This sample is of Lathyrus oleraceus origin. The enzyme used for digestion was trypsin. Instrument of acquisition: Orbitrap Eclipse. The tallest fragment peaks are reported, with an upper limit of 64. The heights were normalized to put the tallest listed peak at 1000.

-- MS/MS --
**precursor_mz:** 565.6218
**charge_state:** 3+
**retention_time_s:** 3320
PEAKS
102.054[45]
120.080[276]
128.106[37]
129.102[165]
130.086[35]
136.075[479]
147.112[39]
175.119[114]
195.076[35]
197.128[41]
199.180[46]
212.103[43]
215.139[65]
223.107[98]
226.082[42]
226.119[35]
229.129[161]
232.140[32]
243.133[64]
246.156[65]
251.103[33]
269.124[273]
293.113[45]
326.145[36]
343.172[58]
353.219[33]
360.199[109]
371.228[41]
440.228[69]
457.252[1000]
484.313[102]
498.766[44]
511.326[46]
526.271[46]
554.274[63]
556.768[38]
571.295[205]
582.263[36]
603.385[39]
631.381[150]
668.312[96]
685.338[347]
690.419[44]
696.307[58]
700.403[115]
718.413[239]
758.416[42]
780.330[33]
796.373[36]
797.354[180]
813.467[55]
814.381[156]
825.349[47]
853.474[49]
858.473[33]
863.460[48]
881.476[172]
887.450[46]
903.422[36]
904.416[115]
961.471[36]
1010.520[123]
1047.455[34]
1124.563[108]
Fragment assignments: 175.119 y1 | 246.156 y2 | 360.199 y3 | 457.252 y4 | 229.129 y4^2 | 571.295 y5 | 685.338 y6 | 343.172 y6^2 | 814.381 y7 | 371.228 b3 | 484.313 b4 | 631.381 b5 | 718.413 b6 | 881.476 b7 | 1010.520 b8 | 1124.563 b9 | 440.228 y4-NH3 | 668.312 y6-NH3 | 796.373 y7-H2O | 797.354 y7-NH3 | 1047.455 y9-NH3 | 353.219 b3-H2O | 700.403 b6-H2O | 863.460 b7-H2O | 603.385 a5 | 690.419 a6 | 212.103 int(NP) | 215.139 int(LE-CO) | 223.107 int(SY-CO) | 243.133 int(LE) | 251.103 int(SY) | 293.113 int(YE) | 326.145 int(NNP) | 102.054 imm E | 120.080 imm F | 136.075 imm Y
Best candidate: KLELFSYENNPNAR, probability 99%
Elemental formula: C75H115N21O24 | Mass error: +0.7 ppm | Intensity explained: 76% | Protein: GST N-terminal domain-containing protein (KIW84_010029, A0A9D5B978) | Stretches of unproven order: K1-E3